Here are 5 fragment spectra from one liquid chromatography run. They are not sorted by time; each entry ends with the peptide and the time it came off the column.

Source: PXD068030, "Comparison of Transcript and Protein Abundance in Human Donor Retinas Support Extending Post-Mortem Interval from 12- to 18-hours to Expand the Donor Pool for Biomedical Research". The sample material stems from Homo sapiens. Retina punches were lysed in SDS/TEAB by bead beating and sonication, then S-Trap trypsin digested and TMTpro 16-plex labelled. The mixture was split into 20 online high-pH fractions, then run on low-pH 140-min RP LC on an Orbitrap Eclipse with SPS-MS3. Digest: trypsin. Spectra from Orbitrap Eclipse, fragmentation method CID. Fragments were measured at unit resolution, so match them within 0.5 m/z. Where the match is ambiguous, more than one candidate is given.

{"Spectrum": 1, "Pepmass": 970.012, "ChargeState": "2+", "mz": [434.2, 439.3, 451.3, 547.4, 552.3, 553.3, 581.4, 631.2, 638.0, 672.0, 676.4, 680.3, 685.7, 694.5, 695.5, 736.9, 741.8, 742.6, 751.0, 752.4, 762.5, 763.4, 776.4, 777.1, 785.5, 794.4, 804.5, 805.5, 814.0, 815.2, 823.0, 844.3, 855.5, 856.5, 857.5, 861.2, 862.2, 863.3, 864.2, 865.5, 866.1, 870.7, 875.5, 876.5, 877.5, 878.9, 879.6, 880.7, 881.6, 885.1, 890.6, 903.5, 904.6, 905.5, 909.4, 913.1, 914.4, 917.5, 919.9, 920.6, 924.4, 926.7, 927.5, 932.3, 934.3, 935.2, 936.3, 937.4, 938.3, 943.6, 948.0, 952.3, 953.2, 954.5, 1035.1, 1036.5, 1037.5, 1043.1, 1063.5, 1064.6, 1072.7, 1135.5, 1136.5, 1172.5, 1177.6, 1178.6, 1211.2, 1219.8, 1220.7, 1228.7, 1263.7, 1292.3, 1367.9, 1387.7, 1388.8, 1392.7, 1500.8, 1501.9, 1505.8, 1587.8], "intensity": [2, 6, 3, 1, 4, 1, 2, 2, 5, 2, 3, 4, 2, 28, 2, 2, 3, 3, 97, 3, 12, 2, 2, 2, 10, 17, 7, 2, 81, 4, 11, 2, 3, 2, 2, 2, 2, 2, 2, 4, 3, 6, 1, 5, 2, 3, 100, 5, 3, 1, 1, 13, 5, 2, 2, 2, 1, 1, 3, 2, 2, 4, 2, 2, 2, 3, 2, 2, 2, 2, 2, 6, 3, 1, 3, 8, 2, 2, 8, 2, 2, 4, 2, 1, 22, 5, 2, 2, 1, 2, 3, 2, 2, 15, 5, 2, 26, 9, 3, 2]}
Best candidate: (tmtpro)-ELEQVC(cam)NPIISGLY (confident, 99%)
Peak identities:
439.3,y4
552.3,y5
762.5,y7
876.5,y8
1036.5,y9
1135.5,y10
1263.7,y11
1505.8,y13
676.4,b3
804.5,b4
903.5,b5
1063.5,b6
1177.6,b7
1387.7,b9
1500.8,b10
1587.8,b11
553.3,y5+i
763.4,y7+i
805.5,b4+i
877.5,y8+i
904.6,b5+i
1037.5,y9+i
1064.6,b6+i
1136.5,y10+i
1178.6,b7+i
1388.8,b9+i
1501.9,b10+i
Eluted at 93.3 min

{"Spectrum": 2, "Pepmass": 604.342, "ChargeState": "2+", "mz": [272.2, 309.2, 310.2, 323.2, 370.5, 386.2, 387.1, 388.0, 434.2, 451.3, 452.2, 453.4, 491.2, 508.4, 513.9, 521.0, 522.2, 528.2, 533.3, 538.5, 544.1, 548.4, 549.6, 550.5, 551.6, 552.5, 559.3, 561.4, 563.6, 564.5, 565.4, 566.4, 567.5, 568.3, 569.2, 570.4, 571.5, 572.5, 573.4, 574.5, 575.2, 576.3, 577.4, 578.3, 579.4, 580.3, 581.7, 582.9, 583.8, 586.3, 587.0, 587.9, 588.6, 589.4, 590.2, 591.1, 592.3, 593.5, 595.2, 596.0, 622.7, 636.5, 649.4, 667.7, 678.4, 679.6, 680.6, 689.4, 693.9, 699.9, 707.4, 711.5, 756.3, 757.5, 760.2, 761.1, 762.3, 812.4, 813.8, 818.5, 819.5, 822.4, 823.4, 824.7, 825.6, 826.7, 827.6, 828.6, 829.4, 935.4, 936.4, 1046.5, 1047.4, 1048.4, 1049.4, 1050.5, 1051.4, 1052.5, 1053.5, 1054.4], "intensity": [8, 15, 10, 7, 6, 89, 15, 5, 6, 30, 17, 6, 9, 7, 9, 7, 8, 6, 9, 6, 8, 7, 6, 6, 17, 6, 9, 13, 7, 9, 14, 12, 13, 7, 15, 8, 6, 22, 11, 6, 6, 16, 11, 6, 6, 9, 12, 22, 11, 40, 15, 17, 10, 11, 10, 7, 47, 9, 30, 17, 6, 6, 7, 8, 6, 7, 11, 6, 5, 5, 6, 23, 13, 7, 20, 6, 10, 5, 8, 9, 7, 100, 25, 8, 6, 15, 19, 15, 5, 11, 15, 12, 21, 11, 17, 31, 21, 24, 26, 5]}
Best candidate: (tmtpro)-FIAADGGPR (fairly confident, 95%)
Peak identities:
272.2,y2
386.2,y4
756.3,y8
565.4,b2
636.5,b3
707.4,b4
822.4,b5
936.4,b7
689.4,b4-H2O
595.2,p-H2O(2+)
387.1,y4+i
823.4,b5+i
Eluted at 43.7 min

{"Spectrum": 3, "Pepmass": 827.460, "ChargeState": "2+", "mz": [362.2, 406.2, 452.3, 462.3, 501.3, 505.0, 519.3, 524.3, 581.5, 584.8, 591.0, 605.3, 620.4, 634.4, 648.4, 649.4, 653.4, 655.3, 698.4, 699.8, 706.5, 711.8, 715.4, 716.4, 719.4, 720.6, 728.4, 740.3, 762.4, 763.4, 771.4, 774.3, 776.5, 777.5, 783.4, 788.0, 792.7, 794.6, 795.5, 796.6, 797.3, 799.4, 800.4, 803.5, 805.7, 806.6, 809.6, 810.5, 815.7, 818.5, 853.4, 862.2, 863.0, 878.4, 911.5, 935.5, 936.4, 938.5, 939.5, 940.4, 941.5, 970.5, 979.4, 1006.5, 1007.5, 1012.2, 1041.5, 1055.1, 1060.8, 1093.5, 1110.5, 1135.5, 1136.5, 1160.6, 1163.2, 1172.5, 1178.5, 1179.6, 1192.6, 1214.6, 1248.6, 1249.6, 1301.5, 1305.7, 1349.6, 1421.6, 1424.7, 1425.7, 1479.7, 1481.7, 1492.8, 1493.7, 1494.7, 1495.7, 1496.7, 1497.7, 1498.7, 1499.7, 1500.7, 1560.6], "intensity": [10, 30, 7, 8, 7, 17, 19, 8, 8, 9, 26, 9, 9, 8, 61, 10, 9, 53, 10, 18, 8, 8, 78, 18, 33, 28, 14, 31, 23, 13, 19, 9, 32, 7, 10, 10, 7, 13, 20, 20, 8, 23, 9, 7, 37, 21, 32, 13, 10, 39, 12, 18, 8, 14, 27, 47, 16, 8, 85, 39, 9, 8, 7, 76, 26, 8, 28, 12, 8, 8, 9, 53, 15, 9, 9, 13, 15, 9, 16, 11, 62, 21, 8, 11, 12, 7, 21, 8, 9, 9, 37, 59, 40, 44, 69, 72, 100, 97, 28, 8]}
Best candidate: (tmtpro)-TIEAGYPGVLSSR (confident, 99%)
Peak identities:
462.3,y4
715.4,y7
878.4,y8
935.5,y9
1006.5,y10
1135.5,y11
1248.6,y12
406.2,b1
519.3,b2
648.4,b3
719.4,b4
776.5,b5
939.5,b6
1093.5,b8
1192.6,b9
1305.7,b10
1479.7,b12
698.4,y7-NH3
501.3,b2-H2O
620.4,a3
911.5,a6
818.5,p-H2O(2+)
649.4,b3+i
716.4,y7+i
777.5,b5+i
936.4,y9+i
940.4,b6+i
1007.5,y10+i
1136.5,y11+i
1249.6,y12+i
Eluted at 55.9 min

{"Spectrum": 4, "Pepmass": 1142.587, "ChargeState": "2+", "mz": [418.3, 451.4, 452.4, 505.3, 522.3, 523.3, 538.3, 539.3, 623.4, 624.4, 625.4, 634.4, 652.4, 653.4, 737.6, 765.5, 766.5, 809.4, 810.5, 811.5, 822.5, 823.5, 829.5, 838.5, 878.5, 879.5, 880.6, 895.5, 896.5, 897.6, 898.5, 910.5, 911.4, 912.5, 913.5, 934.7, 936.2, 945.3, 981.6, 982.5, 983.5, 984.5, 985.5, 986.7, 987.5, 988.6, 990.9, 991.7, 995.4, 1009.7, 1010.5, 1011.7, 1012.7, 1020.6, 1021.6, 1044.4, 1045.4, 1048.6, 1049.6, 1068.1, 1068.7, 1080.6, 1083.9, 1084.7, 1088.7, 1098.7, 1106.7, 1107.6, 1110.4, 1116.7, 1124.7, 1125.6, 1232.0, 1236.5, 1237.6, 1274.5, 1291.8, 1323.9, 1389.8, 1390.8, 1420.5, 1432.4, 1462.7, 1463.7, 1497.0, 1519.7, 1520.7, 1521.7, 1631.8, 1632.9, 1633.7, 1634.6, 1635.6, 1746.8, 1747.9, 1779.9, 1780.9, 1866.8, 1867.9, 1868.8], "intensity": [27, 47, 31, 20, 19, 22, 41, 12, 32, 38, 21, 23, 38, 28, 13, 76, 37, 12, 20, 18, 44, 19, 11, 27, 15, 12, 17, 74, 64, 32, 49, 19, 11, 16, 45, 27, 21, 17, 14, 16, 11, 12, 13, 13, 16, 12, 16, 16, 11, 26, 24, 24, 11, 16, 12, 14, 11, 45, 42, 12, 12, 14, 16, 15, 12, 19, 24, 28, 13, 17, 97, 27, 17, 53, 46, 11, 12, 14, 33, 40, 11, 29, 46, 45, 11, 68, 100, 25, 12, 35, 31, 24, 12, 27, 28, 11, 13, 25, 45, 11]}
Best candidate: (tmtpro)-LSFLGPEPEDLEDLYSR (confident, 99%)
Peak identities:
538.3,y4
653.4,y5
895.5,y7
1010.5,y8
1236.5,y10
1462.7,y12
1519.7,y13
1632.9,y14
1779.9,y15
1866.8,y16
418.3,b1
505.3,b2
652.4,b3
765.5,b4
822.5,b5
1048.6,b7
1389.8,b10
1631.8,b12
1746.8,b13
634.4,b3-H2O
624.4,a3
1020.6,a7
539.3,y4+i
766.5,b4+i
823.5,b5+i
1237.6,y10+i
1463.7,y12+i
1633.7,y14+i
1747.9,b13+i
1780.9,y15+i
Eluted at 93.4 min

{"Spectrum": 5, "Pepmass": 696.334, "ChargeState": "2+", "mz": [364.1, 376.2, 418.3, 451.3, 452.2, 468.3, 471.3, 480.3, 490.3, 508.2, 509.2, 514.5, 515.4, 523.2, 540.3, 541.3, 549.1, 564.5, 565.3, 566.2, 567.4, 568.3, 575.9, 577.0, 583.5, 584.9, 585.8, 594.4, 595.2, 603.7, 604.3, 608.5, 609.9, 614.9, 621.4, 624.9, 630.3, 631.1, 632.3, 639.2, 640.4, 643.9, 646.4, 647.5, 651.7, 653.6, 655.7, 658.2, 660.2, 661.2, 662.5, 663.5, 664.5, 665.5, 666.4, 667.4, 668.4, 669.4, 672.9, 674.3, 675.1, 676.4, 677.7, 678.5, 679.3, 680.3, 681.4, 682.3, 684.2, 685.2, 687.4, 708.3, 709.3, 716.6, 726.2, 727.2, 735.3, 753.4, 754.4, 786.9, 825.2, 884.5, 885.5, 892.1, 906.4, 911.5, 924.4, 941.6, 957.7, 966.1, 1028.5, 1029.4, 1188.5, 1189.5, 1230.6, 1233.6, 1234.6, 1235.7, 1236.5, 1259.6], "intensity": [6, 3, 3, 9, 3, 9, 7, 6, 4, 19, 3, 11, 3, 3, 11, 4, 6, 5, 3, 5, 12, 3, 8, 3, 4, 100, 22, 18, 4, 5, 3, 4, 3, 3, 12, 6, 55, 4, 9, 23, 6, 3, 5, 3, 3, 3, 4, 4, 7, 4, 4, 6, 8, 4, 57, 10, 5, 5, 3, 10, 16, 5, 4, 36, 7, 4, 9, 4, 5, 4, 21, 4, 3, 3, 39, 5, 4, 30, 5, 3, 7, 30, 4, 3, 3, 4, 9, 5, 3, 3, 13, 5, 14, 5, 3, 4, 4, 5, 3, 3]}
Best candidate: (tmtpro)-YVVSMGSC(cam)AN (confident, 99%)
Peak identities:
364.1,y3
451.3,y4
508.2,y5
639.2,y6
726.2,y7
825.2,y8
924.4,y9
468.3,b1
567.4,b2
666.4,b3
753.4,b4
884.5,b5
941.6,b6
1028.5,b7
1188.5,b8
1259.6,b9
906.4,y9-H2O
735.3,b4-H2O
687.4,p-H2O(2+)
452.2,y4+i
509.2,y5+i
568.3,b2+i
667.4,b3+i
727.2,y7+i
754.4,b4+i
885.5,b5+i
1029.4,b7+i
1189.5,b8+i
Eluted at 54.7 min